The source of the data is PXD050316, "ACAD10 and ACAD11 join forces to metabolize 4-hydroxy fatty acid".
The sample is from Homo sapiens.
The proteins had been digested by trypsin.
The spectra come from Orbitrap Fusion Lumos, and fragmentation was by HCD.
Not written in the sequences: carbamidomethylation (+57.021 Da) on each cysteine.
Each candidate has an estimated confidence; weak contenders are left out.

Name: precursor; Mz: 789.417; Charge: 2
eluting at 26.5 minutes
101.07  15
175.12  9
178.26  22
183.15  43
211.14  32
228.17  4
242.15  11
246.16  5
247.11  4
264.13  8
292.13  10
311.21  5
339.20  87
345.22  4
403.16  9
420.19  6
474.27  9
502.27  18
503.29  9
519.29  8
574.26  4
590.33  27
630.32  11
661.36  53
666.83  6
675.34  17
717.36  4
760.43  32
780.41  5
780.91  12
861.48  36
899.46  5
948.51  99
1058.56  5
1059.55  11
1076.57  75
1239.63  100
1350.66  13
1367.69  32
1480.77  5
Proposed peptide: PLQYQSTVASGTVAR (prob. 0.99)
Mods: none
Molecular formula: C68H112N20O23
Monoisotopic mass: 1576.8209 Da
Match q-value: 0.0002
Source protein: Nucleolar GTP-binding protein 2 (GNL2, Q13823)
Protein positions: 59-73
Taxon: Homo sapiens
Annotated peaks:
101.07  15 = immonium Q
175.12  9 = y1
178.26  22 = none
183.15  43 = a2
211.14  32 = b2
228.17  4 = none
242.15  11 = LQ internal
246.16  5 = y2
247.11  4 = none
264.13  8 = QY-CO internal
292.13  10 = QY internal
311.21  5 = a3
339.20  87 = b3
345.22  4 = y3
403.16  9 = none
420.19  6 = QYQ internal
474.27  9 = a4
502.27  18 = b4
503.29  9 = y5
519.29  8 = none
574.26  4 = none
590.33  27 = y6
630.32  11 = b5
661.36  53 = y7
666.83  6 = none
675.34  17 = y13-H2O 2+
717.36  4 = b6
760.43  32 = y8
780.41  5 = precursor-H2O 2+
780.91  12 = precursor-NH3 2+
861.48  36 = y9
899.46  5 = b8-H2O
948.51  99 = y10
1058.56  5 = y11-H2O
1059.55  11 = y11-NH3
1076.57  75 = y11
1239.63  100 = y12
1350.66  13 = y13-NH3
1367.69  32 = y13
1480.77  5 = y14